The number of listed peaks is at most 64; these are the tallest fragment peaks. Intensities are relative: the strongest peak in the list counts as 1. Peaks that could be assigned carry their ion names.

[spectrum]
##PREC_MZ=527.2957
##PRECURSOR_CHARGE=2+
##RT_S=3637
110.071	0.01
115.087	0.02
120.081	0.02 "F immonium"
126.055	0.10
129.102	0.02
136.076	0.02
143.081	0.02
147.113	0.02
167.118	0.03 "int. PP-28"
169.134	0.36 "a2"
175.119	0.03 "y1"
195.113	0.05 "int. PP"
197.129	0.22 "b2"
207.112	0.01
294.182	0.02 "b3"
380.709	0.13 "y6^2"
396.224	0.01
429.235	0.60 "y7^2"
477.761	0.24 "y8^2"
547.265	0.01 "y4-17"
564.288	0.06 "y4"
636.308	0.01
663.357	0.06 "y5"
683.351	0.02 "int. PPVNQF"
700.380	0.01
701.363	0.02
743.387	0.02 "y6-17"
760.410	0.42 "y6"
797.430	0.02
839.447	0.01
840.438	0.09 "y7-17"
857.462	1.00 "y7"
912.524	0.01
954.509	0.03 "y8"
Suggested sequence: VPPPVNQFR
Estimated probability: 0.99
Mods: none
Molecular formula: C49H76N14O12
Theoretical neutral mass: 1052.5767 Da
Mass error: +0.1 ppm
Intensity explained: 91%
Backbone bonds with an ion: 6 of 8
Protein match: 60S ribosomal protein L7a (DPMN_156138, A0A9D4J7A4)
Protein positions: 76-84
Observed mass: 1052.577 Da

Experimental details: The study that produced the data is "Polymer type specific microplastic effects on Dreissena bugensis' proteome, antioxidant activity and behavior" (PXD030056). The sample is from Dreissena rostriformis bugensis. The sample: material: digestive gland. The enzyme used for digestion was trypsin. The instrument in this experiment was Q Exactive HF-X.